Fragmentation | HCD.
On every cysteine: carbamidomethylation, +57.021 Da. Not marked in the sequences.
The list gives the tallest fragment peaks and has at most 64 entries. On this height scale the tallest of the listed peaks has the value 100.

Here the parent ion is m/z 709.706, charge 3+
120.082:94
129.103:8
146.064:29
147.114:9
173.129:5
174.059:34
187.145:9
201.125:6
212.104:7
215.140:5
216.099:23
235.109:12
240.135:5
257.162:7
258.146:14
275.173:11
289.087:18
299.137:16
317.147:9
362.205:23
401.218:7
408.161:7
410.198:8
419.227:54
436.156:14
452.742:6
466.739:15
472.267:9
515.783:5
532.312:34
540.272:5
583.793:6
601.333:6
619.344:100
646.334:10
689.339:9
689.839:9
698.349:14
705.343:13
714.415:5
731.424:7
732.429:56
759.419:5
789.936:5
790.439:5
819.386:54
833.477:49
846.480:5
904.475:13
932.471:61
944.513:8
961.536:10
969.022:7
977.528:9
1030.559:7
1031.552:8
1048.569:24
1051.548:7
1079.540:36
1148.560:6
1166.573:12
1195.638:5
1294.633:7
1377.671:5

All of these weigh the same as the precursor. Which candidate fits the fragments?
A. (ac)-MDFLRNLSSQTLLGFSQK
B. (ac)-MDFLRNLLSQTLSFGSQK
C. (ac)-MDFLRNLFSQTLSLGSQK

Pick C, (ac)-MDFLRNLFSQTLSLGSQK.

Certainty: 99%
Peak identities: 120.08 [imm F]; 129.10 [y1-H2O+]; 146.06 [a1+]; 147.11 [y1+]; 173.13 [internal LS-CO]; 174.06 [b1+]; 187.15 [internal TL-CO]; 201.13 [internal LS]; 215.14 [internal TL]; 216.10 [internal SQ]; 235.11 [internal FS]; 257.16 [y2-H2O+]; 258.15 [y2-NH3+]; 275.17 [y2+]; 289.09 [b2+]; 299.14 [internal SQT-H2O]; 317.15 [internal SQT]; 362.21 [y3+]; 401.22 [y4-H2O+]; 408.16 [a3+]; 410.20 [b6++]; 419.23 [y4+]; 436.16 [b3+]; 466.74 [b7++]; 472.27 [y9-H2O++]; 515.78 [y10-H2O++]; 532.31 [y5+]; 540.27 [b8++]; 583.79 [b9++]; 601.33 [y6-H2O+]; 619.34 [y6+]; 689.34 [b11-H2O++]; 689.84 [b11-H2O++ isotope]; 698.35 [b11++]; 705.34 [b5+]; 714.42 [y7-H2O+]; 732.43 [y7+]; 789.94 [y14++]; 790.44 [y14++ isotope]; 819.39 [b6+]; 833.48 [y8+]; 846.48 [y15++]; 904.48 [a7+]; 932.47 [b7+]; 944.51 [y9-NH3+]; 961.54 [y9+]; 969.02 [y17-NH3++]; 977.53 [y17++]; 1030.56 [y10-H2O+]; 1048.57 [y10+]; 1051.55 [a8+]; 1079.54 [b8+]; 1148.56 [b9-H2O+]; 1166.57 [b9+]; 1195.64 [y11+]; 1294.63 [b10+]; 1377.67 [b11-H2O+]